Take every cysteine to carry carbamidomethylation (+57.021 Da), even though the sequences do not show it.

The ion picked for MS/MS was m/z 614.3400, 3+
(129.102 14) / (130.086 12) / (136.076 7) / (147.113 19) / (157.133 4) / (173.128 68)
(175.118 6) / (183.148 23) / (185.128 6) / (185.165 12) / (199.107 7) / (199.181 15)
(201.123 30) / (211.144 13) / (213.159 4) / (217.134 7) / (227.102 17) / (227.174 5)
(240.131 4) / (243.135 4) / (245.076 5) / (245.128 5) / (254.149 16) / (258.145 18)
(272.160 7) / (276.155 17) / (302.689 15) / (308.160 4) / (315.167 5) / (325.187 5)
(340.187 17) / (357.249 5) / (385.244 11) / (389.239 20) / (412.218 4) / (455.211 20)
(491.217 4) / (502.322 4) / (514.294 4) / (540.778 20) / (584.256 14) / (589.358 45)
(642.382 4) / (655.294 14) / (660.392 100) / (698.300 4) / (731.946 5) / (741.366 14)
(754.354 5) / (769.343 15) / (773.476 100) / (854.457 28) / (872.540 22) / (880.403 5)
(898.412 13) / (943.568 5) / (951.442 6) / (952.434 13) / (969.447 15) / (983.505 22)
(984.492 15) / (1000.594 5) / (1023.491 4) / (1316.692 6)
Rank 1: SLNPIEDEAVIASLLEK
Match confidence: high, 99%
Alternatives: nothing close
Molecular formula: C81H137N19O29
Matched intensity: 75%
Protein: RNA cytosine C(5)-methyltransferase NSUN2 (NSUN2, Q08J23)
Taxon: Homo sapiens
Residues whose order the peaks leave open: S1-L2, E6-E8
Peaks accounted for:
y6: 660.392
y7: 773.476
a2: 173.128
y5: 589.358
b2: 201.123
int(PI-CO): 183.148
y8: 872.540
int(PIED): 455.211
y3: 389.239
y1: 147.113
y2-H2O: 258.145
int(PIE): 340.187
y2: 276.155
int(IAS-H2O): 254.149
int(LL-CO): 199.181
b9: 969.447
y1-H2O: 129.102
int(PIEDEA): 655.294
int(PIEDE): 584.256
b8: 898.412
int(PI): 211.144
int(VI-CO): 185.165
y1-NH3: 130.086
int(IASL): 385.244
int(IAS): 272.160
int(IA): 185.128
b9-H2O: 951.442
y12: 1316.692
int(LNP): 325.187
b3: 315.167
int(LL): 227.174
int(ED): 245.076
b8-H2O: 880.403
int(IA-CO): 157.133
y6-H2O: 642.382
y4: 502.322
b4: 412.218
int(IE): 243.135
int(VI): 213.159

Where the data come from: Species of origin: Homo sapiens. Experimental condition: strain: OVISE; material: cultured cells; genotype: ARID1A mutant with tet-inducible wild-type ARID1A; treatment: vehicle (DMSO); time: 96 h; medium: RPMI 1640 with 10% fetal calf serum. Fragmentation: HCD.